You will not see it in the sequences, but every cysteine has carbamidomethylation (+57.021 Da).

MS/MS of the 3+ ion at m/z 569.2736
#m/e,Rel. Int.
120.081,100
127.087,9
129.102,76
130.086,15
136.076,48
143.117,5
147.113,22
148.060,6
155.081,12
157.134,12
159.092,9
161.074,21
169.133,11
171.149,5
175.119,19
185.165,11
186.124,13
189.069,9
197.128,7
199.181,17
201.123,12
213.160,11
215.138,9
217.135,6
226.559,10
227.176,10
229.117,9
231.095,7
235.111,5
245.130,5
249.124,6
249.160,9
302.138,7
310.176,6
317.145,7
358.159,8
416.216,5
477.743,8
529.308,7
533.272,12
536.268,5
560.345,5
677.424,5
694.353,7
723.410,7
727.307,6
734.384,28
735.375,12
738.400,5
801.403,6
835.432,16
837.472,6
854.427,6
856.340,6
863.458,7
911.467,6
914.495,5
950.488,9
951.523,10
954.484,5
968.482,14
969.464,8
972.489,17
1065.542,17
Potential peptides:
#1 GMMTEAIHTPFLSDR - good
Modifications: none
Elemental formula: C73H116N20O23S2
Calculated monoisotopic mass: 1704.7964 Da
Error: +1.5 ppm
Cleavages seen: 5 of 14
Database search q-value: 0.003
Source protein: D-Lysine 5,6-aminomutase alpha subunit (Ferpe_0545, H9UAZ0)
Order taken from the database: G1-M2, M3-I7, P10-D14
Explained peaks:
ion	m/z
imm F	120.081
a2	161.074
y1	175.119
b2	189.069
y8-H2O 2+	477.743
y6	734.384
y7	835.432
y8-H2O	954.484
y8	972.489

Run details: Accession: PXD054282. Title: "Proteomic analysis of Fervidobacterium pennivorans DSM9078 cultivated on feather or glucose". The analysed material came from Fervidobacterium pennivorans DSM 9078. The protein sample was treated with trypsin for digestion. Which instrument? Orbitrap Exploris 480.